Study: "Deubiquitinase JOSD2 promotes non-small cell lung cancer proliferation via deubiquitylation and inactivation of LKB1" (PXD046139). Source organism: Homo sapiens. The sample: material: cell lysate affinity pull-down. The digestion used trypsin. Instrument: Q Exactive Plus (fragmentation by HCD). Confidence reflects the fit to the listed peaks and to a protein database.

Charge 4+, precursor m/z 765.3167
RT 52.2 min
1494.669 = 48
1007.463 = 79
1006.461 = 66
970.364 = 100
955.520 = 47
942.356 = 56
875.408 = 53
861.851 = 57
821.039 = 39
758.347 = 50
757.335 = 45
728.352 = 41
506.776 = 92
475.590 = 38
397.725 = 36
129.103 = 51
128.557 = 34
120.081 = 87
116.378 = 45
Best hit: KPDINC[Carbamidomethyl]FMIGC[Carbamidomethyl]DNC[Carbamidomethyl]NEWFHGDC[Carbamidomethyl]IR
Certainty: fairly high, 90%
Formula: C128H188N38O40S5; Theoretical neutral mass: 3057.2449 Da; Precursor mass error: -2.3 ppm; Intensity explained: 50%; Protein's organism: Homo sapiens; Neutral mass: 3057.238 Da; Order taken from the database: K1-C6, G10-C11, D12-F18, H19-R24
Peak labels:
1494.669 = 48 "unassigned"
1007.463 = 79 "b8+i"
1006.461 = 66 "b8"
970.364 = 100 "y15²⁺"
955.520 = 47 "unassigned"
942.356 = 56 "unassigned"
875.408 = 53 "b7"
861.851 = 57 "y13²⁺"
821.039 = 39 "unassigned"
758.347 = 50 "unassigned"
757.335 = 45 "y6"
728.352 = 41 "b6"
506.776 = 92 "unassigned"
475.590 = 38 "unassigned"
397.725 = 36 "unassigned"
129.103 = 51 "unassigned"
128.557 = 34 "unassigned"
120.081 = 87 "F immonium"
116.378 = 45 "unassigned"